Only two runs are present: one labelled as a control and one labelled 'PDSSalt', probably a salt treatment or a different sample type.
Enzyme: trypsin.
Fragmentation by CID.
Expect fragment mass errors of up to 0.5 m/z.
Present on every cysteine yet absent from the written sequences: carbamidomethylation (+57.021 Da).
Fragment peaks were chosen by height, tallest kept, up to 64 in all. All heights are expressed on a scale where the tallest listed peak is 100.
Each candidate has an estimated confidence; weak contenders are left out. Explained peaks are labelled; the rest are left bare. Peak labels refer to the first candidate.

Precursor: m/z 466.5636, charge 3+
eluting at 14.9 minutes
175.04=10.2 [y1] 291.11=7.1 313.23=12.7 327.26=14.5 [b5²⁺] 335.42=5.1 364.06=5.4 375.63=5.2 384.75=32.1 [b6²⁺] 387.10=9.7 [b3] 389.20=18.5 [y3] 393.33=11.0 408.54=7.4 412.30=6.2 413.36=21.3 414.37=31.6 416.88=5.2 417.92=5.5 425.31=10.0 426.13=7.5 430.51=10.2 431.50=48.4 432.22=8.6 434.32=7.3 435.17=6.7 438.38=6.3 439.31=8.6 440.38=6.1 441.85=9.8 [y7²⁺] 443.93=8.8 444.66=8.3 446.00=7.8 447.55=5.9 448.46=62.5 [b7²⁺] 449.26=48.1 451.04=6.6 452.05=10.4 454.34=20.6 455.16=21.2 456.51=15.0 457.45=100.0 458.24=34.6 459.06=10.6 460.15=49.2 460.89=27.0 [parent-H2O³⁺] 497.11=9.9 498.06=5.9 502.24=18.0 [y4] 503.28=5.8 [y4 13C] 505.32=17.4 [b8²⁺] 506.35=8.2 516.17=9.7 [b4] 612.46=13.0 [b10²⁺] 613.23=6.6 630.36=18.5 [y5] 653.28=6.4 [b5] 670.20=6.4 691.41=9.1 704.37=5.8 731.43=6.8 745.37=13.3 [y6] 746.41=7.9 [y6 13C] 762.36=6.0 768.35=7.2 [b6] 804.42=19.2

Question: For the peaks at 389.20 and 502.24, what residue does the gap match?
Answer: Spacing 113.04 -> leucine or isoleucine (L/I), residue mass 113.08.

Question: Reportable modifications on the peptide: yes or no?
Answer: No, none to report.

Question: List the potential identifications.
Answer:
  TREEHDQLVDR, confident, 99%

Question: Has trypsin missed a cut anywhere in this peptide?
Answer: Missed cleavage count: 1; located after R2.

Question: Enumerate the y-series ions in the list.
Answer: y1, y3, y4, y5, y6 and y7.